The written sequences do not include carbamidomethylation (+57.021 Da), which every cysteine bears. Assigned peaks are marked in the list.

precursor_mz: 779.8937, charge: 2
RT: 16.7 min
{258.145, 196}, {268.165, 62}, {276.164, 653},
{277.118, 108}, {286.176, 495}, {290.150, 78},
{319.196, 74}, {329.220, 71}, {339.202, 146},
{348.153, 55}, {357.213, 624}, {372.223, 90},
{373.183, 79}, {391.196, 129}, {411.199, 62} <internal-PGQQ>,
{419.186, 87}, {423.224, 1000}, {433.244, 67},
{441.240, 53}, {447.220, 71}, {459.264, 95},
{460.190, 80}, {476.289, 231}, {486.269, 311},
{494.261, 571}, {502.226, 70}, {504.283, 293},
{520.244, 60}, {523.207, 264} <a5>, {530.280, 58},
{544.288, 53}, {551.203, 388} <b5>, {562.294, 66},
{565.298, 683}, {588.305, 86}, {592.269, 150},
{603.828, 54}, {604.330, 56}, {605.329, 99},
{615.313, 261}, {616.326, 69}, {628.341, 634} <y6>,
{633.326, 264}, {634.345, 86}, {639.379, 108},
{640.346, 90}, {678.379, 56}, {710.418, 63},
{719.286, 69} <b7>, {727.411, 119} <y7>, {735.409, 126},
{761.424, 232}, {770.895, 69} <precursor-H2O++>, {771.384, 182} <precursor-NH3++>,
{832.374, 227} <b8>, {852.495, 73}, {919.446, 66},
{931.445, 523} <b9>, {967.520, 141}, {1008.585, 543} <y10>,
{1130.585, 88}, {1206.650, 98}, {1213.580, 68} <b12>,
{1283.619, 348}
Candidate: (-17.03)-QAACHPALVPGQQAK
Confidence in the match: 90%
Mods: cyclisation to pyroglutamate on the N-terminus
Chemical formula: C67H107N21O20S
Monoisotopic mass: 1557.7722 Da
Precursor mass error: +0.4 ppm
Intensity explained: 25%
Cleavages seen: 5 of 14
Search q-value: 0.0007
Source protein: SNF2/helicase domain protein (MXAN_2258, Q1DA44)
Location: 824-838
Taxon: Myxococcus xanthus
Precursor neutral mass: 1557.773 Da
Order not fixed by the main ion series: Q1-H5, P6-A7, P10-Q12, Q13-K15

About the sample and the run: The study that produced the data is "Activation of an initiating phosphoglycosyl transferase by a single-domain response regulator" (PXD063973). The origin of the sample is Myxococcus xanthus DK 1622. Peptides were produced with trypsin as the protease. MS2 spectra: HCD, acquired on Orbitrap Exploris 480.